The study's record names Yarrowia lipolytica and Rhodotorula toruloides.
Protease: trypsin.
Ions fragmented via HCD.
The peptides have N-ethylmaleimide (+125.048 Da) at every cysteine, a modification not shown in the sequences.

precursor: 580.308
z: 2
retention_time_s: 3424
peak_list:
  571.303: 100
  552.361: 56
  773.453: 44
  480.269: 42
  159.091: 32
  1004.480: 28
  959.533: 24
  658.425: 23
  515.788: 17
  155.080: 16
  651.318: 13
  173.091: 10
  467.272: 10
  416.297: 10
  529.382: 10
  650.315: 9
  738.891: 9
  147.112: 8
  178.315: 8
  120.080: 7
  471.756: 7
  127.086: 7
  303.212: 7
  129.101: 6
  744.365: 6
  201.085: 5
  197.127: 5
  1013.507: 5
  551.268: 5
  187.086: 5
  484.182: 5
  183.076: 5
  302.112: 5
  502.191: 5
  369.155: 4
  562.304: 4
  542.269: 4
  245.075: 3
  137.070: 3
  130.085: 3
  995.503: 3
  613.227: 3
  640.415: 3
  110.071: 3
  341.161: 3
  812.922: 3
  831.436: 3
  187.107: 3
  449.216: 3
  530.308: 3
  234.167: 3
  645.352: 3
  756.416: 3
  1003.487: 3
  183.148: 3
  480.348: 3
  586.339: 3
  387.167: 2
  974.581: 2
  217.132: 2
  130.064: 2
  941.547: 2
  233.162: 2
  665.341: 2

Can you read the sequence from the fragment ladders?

Taking the precursor at m/z 580.308 with its charge of 2+, we get a neutral mass of 1158.601 Da.

y-ion series, C-terminus onward, starting at 19.018 (water plus a proton):
y1 147.112: +128.094 = K
y2 303.212: +156.100 = R
y3 416.297: +113.085 = L/I
y4 529.382: +113.085 = L/I
y5 658.425: +129.043 = E
y6 773.453: +115.028 = D
y7 959.533: +186.080 = W
The gap from the last y ion to the whole peptide (MH+) is 200.08, which corresponds to maybe A + E; order not shown

Stepping through the b ions from the N-terminus, beginning from a proton (1.007):
b2 201.085: +200.078 = maybe A + E; order not shown
b3 387.167: +186.082 = W
b4 502.191: +115.024 = D
b ion 1013.507: +511.316 = an unassigned stretch
From the final b ion to the full peptide (MH+, water subtracted): 128.09 = K

So far the sequence reads {200.078}WDELLRK, with masses in place of the unread parts. Read L as L or I.

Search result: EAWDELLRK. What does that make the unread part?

EA weighs 200.080, for the gap of 200.078.
Peptide mass: 1158.603 Da (calculated).

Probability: 99%
Fragment matches:
129.101  y1-H2O
130.085  y1-NH3
147.112  y1
159.091  Imm-W
173.091  a2
183.076  b2-H2O
201.085  b2
245.075  internal DE
302.112  internal WD
303.212  y2
369.155  b3-H2O
387.167  b3
416.297  y3
471.756  y7-NH3²⁺
480.269  y7²⁺
484.182  b4-H2O
502.191  b4
515.788  y8²⁺
529.382  y4
571.303  precursor-H2O²⁺
613.227  b5-H2O
640.415  y5-H2O
658.425  y5
773.453  y6
959.533  y7
995.503  b8-H2O
1013.507  b8